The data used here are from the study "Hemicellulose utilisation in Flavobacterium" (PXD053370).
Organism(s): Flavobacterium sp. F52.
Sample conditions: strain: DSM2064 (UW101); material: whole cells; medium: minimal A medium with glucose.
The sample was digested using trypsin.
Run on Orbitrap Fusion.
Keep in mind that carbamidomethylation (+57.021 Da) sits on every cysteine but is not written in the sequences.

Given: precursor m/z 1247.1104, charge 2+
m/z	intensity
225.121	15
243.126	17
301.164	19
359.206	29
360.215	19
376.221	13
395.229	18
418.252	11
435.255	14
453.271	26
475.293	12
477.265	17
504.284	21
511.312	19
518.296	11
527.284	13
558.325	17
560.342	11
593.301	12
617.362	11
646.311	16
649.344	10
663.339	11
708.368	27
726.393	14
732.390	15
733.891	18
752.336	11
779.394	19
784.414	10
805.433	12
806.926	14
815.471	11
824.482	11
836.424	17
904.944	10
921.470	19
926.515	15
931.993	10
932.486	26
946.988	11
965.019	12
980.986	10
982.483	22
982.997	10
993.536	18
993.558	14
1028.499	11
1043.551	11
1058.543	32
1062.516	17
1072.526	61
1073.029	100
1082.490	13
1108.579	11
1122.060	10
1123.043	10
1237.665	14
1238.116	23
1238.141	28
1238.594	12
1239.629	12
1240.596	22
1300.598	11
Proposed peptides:
- YSVPLSQTFAVFADMGAGFQTQK: 90%
Formula: C114H169N27O34S
Error: +0.7 ppm
Share of listed intensity explained: 25%
Neutral mass: 2492.206 Da
Peak identities:
y3	376.221
y6	708.368
y8	836.424
y10	1082.490
y12	1300.598
y20++	1072.526
y21++	1122.060
precursor-NH3++	1238.594
internal PLSQT	527.284
y20++ M+1	1073.029